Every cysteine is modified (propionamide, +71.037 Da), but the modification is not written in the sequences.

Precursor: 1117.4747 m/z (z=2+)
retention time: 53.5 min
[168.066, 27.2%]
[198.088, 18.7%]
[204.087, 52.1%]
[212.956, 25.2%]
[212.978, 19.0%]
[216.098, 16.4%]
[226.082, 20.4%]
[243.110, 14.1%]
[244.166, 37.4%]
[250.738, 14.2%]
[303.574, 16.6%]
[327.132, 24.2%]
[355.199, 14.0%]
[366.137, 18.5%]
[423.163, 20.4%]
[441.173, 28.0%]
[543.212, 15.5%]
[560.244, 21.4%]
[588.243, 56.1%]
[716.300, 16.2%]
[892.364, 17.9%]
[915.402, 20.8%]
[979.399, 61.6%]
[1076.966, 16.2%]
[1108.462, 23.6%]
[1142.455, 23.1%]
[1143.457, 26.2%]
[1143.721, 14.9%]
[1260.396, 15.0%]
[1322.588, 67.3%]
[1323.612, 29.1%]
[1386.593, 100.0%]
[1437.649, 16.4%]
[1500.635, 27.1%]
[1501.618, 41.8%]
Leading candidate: QNTNFENPFYSEM(+15.99)ENEPK
Posterior probability: 90%
Molecular formula: C96H136N24O36S
Mass error: +3.5 ppm
Matched intensity: 63%
Bonds covered: 7 of 17
Protein: Low-density lipoprotein receptor-related protein 2 (LRP2, F1N6H1)
Protein positions: 4585-4602
Organism: Bos taurus
Neutral mass: 2232.935 Da
Residues the ladder does not order: Q1-N2, T3-E6, P8-F9, E12-E16, P17-K18
Fragment matches:
ion	m/z
y11	1386.593
y11-CH4SO	1322.588
y8	979.399
b5-NH3	588.243
y2	244.166
b4-NH3	441.173
y12	1500.635
y9 M+1	1143.457
b3-NH3	327.132
p-H2O²⁺	1108.462
y9	1142.455
y8-CH4SO	915.402
b2-NH3	226.082
NT-H2O internal	198.088
y7	892.364
NT internal	216.098
b6-H2O	716.300
b2	243.110
y3-H2O	355.199

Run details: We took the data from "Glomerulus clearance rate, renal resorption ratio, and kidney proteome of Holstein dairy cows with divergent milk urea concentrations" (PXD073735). organism=Bos taurus. Sample details: strain: German Holstein; material: kidney cortex and medulla; medium: total mixed ration, 15% crude protein. Peptides were produced with trypsin as the protease. Which instrument? Q Exactive HF.